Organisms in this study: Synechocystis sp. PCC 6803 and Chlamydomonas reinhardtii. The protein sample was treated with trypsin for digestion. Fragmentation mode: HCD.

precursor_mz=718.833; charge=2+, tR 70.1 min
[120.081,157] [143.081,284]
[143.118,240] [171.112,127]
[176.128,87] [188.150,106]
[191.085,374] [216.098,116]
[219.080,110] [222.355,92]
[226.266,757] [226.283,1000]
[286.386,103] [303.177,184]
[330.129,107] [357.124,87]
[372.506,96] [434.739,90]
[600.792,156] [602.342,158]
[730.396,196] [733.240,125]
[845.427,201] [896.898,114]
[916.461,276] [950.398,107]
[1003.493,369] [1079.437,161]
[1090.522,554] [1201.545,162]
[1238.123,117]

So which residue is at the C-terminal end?
Residue: arginine (R).

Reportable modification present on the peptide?
None to report.

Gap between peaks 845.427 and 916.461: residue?
The interval measures 71.034 and matches alanine (A), residue mass 71.037.

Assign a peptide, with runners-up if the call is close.
SMQSSADQWLQR
How sure: firm, 99%

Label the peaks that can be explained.
303.177 -> y2 | 602.342 -> y4 | 730.396 -> y5 | 845.427 -> y6 | 916.461 -> y7 | 1003.493 -> y8 | 1090.522 -> y9 | 219.080 -> b2 | 1201.545 -> y10-NH3 | 600.792 -> y10-H2O++ | 191.085 -> a2 | 216.098 -> int QS

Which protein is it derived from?
Uncharacterized protein (CHLRE_11g468050v5, A0A2K3D836, Chlamydomonas reinhardtii), residues 186 to 197.

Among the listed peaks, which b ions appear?
b2.

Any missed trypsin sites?
Zero.